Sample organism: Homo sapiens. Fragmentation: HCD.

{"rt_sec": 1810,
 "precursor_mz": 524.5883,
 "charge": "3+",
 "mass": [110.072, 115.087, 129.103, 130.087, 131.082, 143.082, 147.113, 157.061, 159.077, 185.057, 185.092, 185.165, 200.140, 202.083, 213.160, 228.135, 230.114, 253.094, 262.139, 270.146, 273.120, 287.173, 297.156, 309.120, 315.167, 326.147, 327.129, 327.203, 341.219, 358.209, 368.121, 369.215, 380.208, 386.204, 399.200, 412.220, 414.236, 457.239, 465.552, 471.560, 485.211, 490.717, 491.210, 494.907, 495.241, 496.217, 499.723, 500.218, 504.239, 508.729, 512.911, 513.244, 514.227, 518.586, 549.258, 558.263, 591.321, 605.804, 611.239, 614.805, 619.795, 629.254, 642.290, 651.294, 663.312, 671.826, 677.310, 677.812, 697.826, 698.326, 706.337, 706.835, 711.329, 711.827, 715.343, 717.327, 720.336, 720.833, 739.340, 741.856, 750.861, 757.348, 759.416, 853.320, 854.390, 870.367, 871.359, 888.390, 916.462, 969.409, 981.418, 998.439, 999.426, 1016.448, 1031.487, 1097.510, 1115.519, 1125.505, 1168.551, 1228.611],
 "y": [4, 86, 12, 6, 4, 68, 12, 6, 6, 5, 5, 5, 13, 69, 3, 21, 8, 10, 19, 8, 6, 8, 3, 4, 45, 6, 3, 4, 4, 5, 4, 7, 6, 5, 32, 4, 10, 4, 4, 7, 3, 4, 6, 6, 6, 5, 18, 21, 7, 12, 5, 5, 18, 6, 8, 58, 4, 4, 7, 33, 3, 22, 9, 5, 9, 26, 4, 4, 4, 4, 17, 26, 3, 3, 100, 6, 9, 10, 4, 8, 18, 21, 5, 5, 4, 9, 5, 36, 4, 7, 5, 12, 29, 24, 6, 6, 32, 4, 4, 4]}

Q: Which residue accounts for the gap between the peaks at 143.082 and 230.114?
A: Spacing 87.032 -> serine (S), residue mass 87.032.

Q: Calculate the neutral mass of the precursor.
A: Multiplying (m/z − 1.00728) by 3 gives a neutral mass of 1570.743 Da.

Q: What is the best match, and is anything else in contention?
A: AASNIVQMKDDHDK [0.99]

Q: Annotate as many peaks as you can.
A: y1 at 147.113, y2 at 262.139, y3 at 399.200, y4 at 514.227, y5 at 629.254, y6 at 757.348, y7 at 888.390, y8 at 1016.448, y8++ at 508.729, y9 at 1115.519, y9++ at 558.263, y10 at 1228.611, y10++ at 614.805, y11++ at 671.826, y12++ at 715.343, y13++ at 750.861, b2 at 143.082, b3 at 230.114, b5 at 457.239, y1-H2O at 129.103, y1-NH3 at 130.087, y4-H2O at 496.217, y5-H2O at 611.239, y6-H2O at 739.340, y7-NH3 at 871.359, y8-H2O at 998.439, y8-NH3 at 999.426, y8-H2O++ at 499.723, y8-NH3++ at 500.218, y9-H2O at 1097.510, y9-H2O++ at 549.258, y10-H2O++ at 605.804, y11-NH3++ at 663.312, y12-H2O++ at 706.337, y12-NH3++ at 706.835, y13-H2O++ at 741.856, b4-H2O at 326.147, b4-NH3 at 327.129, a2 at 115.087, parent-H2O+++ at 518.586, AS-CO internal at 131.082, AS internal at 159.077, IV-CO internal at 185.165, NI-CO internal at 200.140, SN internal at 202.083, IV internal at 213.160, NI internal at 228.135, DH internal at 253.094, ASN internal at 273.120, SNI-H2O internal at 297.156, SNI internal at 315.167, NIV internal at 327.203, IVQ internal at 341.219, DDH internal at 368.121, ASNI internal at 386.204, SNIV internal at 414.236, Imm-H at 110.072

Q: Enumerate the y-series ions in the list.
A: y1, y2, y3, y4, y5, y6, y7, y8, y9, y10, y11, y12 and y13.

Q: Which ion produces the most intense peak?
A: m/z 715.343 = y12++; the last 12 residues (SNIVQMKDDHDK), charge 2+.

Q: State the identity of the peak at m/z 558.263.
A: Identity of m/z 558.263: y9++ - the last 9 residues (VQMKDDHDK), charge 2+.

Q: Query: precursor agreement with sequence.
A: The calculated m/z equals 524.5876; accordingly, the error equals +1.3 ppm.